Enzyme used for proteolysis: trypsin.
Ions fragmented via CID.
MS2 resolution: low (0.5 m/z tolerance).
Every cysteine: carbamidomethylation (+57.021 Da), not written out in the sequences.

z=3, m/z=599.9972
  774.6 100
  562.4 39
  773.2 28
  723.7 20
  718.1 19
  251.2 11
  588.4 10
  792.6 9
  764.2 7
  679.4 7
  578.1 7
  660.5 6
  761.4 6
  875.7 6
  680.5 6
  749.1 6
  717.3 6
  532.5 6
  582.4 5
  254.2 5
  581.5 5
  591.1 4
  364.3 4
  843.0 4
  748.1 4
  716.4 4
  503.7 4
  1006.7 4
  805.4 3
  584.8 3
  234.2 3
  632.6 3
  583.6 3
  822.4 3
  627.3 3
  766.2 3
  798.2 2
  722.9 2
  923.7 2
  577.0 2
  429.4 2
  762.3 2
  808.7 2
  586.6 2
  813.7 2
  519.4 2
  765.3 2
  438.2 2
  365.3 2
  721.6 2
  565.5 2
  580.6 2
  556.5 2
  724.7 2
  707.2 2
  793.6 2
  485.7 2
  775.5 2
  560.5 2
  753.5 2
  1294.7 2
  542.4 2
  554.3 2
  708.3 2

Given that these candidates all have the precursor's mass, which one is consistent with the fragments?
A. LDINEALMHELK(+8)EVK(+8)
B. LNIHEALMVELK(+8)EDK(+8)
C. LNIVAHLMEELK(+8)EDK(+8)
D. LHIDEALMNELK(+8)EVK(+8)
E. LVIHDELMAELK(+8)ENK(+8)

D, sequence LHIDEALMNELK(+8)EVK(+8).

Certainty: very strong
Peak identities:
251.2 → b2
254.2 → y2
364.3 → b3
503.7 → y8^2+
562.4 → y14^3+
660.5 → y11^2+
679.4 → b6
718.1 → y12^2+
773.2 → b13^2+
774.6 → y13^2+
792.6 → b7
793.6 → b7 M+1
843.0 → y14^2+
875.7 → y7
1006.7 → y8